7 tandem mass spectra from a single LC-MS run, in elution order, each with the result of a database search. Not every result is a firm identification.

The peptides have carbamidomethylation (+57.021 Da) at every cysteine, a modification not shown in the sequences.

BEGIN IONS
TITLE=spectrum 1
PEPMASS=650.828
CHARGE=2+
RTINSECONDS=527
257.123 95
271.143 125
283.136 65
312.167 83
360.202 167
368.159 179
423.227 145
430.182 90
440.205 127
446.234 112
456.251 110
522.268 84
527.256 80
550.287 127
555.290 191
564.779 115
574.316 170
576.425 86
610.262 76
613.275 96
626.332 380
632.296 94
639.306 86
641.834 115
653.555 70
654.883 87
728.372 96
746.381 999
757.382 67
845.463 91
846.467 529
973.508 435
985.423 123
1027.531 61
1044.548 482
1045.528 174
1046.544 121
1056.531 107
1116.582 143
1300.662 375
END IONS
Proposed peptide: GGAAAQVATQSPSR
Certainty: 90%
Alternatives: nothing close
Modified residues: none
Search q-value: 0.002
Annotation: 257.12 b4+, 271.14 internal AAQ, 423.23 y8++, 446.23 y4+, 555.29 b7+, 626.33 b8+, 641.83 prec-H2O++, 728.37 y7-H2O+, 746.38 y7+, 845.46 y8+, 973.51 y9+, 1027.53 y10-NH3+, 1044.55 y10+, 1300.66 prec+

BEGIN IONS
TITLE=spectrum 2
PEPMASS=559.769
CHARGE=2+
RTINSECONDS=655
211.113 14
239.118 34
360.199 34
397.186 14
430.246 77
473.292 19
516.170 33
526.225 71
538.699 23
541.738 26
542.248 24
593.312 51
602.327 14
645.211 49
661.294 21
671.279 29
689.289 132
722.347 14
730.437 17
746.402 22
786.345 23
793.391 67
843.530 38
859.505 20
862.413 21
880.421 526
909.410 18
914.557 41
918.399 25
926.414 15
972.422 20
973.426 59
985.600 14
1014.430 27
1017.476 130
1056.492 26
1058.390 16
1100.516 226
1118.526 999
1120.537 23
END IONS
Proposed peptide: THSAEYPWK
Certainty: 99%
Alternatives: nothing close
Modified residues: none
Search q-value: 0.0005
Annotation: 239.12 b2+, 397.19 b4+, 430.25 y3+, 526.23 b5+, 593.31 y4+, 661.29 a6+, 671.28 b6-H2O+, 689.29 b6+, 722.35 y5+, 786.35 b7+, 793.39 y6+, 862.41 y7-H2O+, 880.42 y7+, 972.42 b8+, 1017.48 y8+, 1118.53 prec+

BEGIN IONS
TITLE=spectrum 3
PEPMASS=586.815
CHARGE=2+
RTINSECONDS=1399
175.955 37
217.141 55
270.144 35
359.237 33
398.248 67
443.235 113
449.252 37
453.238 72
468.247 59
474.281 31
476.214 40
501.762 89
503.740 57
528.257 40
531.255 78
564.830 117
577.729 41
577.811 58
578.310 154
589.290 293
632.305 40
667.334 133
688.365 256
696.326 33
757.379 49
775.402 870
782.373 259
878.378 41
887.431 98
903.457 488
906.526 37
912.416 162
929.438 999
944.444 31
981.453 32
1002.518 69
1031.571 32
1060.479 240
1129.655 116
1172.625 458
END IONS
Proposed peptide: LGVQSVDDAIR
Certainty: 99%
Alternatives: nothing close
Modified residues: none
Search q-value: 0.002
Annotation: 359.24 y3+, 468.25 b5-NH3+, 501.76 y9++, 577.81 prec-H2O++, 578.31 prec-NH3++, 589.29 y5+, 688.37 y6+, 757.38 y7-H2O+, 775.40 y7+, 903.46 y8+, 1002.52 y9+, 1172.63 prec+

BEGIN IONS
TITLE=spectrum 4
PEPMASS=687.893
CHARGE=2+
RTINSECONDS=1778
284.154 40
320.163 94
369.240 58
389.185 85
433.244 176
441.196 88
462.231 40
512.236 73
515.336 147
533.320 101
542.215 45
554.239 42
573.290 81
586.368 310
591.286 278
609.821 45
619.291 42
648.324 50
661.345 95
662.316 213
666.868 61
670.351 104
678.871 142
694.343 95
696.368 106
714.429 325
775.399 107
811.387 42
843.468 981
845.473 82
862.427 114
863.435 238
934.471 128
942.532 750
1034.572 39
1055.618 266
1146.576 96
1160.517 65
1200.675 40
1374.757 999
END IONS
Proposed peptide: YGVLVEQAGVALR
Certainty: 99%
Alternatives: nothing close
Modified residues: none
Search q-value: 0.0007
Annotation: 320.16 b3+, 433.24 b4+, 515.34 y5+, 586.37 y6+, 661.35 b6+, 714.43 y7+, 843.47 y8+, 942.53 y9+, 1055.62 y10+, 1200.68 b12+

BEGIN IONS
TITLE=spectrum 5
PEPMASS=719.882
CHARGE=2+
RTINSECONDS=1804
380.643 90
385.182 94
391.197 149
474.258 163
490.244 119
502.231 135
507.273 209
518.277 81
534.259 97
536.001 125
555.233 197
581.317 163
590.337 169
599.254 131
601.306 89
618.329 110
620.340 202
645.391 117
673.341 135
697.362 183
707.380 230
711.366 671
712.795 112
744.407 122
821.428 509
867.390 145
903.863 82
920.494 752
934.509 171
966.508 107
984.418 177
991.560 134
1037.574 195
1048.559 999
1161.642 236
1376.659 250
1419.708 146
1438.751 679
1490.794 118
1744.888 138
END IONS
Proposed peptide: YNLGAVNSINFAR
Certainty: 99%
Alternatives: nothing close
Modified residues: none
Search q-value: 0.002
Annotation: 391.20 b3+, 490.24 y4-NH3+, 502.23 b5-NH3+, 507.27 y4+, 581.32 y11++, 601.31 b6-NH3+, 618.33 b6+, 620.34 y5+, 707.38 y6+, 711.37 prec-NH3++, 821.43 y7+, 920.49 y8+, 1048.56 y10+, 1161.64 y11+, 1438.75 prec+

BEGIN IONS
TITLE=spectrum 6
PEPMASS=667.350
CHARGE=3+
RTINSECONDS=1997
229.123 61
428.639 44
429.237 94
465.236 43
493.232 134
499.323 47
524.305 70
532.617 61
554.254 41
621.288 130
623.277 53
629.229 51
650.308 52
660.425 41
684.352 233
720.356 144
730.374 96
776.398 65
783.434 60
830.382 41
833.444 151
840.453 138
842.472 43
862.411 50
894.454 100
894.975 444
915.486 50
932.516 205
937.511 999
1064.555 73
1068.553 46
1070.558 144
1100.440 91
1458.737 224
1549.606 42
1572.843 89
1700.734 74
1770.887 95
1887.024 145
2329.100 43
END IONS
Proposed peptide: IVDTIYQVMPGVLTEHGK
Certainty: 90%
Alternatives: nothing close
Modified residues: none
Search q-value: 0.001
Annotation: 429.24 b4+, 493.23 internal DTIY, 524.31 b5-H2O+, 554.25 y5-NH3+, 783.43 y7+, 833.44 b7+, 840.45 y8+, 894.45 y16++, 915.49 b8-NH3+, 932.52 b8+, 937.51 y9+, 1068.55 y10+, 1458.74 y13+, 1770.89 y16-NH3+

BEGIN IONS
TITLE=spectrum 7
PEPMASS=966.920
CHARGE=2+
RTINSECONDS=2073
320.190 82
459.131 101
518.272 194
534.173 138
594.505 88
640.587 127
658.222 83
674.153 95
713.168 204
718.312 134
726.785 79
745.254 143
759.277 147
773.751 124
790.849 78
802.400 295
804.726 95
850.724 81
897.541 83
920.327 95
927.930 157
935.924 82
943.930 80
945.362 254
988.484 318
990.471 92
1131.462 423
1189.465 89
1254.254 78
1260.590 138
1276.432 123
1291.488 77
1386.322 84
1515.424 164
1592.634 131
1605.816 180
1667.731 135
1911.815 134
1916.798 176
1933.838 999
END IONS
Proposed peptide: TDTYYDWWGGGLENAGK
Certainty: 60%
Alternatives: nothing close
Annotation: 718.31 y13-NH3++, 759.28 b6+, 802.40 y9+, 945.36 b7+, 988.48 y10+, 1131.46 b8+

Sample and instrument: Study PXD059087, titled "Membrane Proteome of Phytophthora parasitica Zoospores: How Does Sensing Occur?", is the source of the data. Species sampled: Phytophthora nicotianae. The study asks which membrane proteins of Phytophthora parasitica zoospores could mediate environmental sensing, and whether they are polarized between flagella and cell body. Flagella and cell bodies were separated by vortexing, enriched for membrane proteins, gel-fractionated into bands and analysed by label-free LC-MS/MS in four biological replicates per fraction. Recorded for this sample: material: zoospore cell body membrane fraction; time: zoospore stage; medium: V8 liquid medium, then 2% water agar for 7 days, zoospores released in water; extract: membrane-enriched (Mem-PER), SDS-PAGE gel band in-gel tryptic digest. The peptides result from digestion with trypsin. Data acquired on timsTOF Pro.